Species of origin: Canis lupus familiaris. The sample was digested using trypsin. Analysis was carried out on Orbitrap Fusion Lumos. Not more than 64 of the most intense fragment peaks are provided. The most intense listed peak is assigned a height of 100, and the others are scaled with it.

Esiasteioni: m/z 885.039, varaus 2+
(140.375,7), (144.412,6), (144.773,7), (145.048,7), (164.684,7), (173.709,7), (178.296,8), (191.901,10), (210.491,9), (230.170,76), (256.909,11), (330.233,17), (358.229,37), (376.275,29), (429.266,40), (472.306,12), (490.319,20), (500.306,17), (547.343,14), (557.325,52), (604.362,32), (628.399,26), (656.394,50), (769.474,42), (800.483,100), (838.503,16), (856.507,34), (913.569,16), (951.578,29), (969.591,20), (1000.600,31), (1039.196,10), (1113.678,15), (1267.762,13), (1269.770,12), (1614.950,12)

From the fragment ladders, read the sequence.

The 2+ precursor at m/z 885.039 corresponds to a neutral mass of 1768.063 Da.

From a start of water plus a proton (19.018), the y ions read from the C-terminal end:
y1 376.275: +357.257 = K(+229.16)
y2 490.319: +114.044 = N
y3 547.343: +57.024 = G
y4 604.362: +57.019 = G
y6 800.483: +196.121 = a gap (could be P + V, in either order)
y7 913.569: +113.086 = L/I
y8 1000.600: +87.031 = S
y9 1113.678: +113.078 = L/I
y(n) 1269.770: +156.092 = a gap (could be R, or G + V, in either order)
From the last y ion up to MH+: 499.30 = a gap (could be N + R, after taking off the terminal +229.16, in either order)

From the N-terminus, the b series, with one proton (1.007) as its origin:
b1 358.229: +357.222 = Q with the terminal +229.16
b2 429.266: +71.037 = A
b3 500.306: +71.040 = A
b4 557.325: +57.019 = G
b5 656.394: +99.069 = V
b6 769.474: +113.080 = L/I
b7 856.507: +87.033 = S
b8 969.591: +113.084 = L/I

Reading, N- to C-terminus: (+229.16)-QAAGVLSL(196.121 Da)GGNK(+229.16) (unresolved stretches are given as masses). Mass does not tell L from I, so L stands for either.

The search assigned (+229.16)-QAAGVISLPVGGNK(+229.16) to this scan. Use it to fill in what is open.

Gap 196.121 -> PV (196.121)
Peptide mass: 1768.061 Da (calculated).

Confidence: 0.99
Ion assignments: 800.483: y6, 230.170: whole tag, 557.325: b4, 656.394: b5, 769.474: b6, 429.266: b2, 358.229: b1, 856.507: b7, 604.362: y4, 1000.600: y8, 376.275: y1, 951.578: b8-H2O, 628.399: a5, 490.319: y2, 969.591: b8, 500.306: b3, 330.233: a1, 838.503: b7-H2O, 913.569: y7, 1113.678: y9, 547.343: y3, 472.306: a3, 1269.770: y11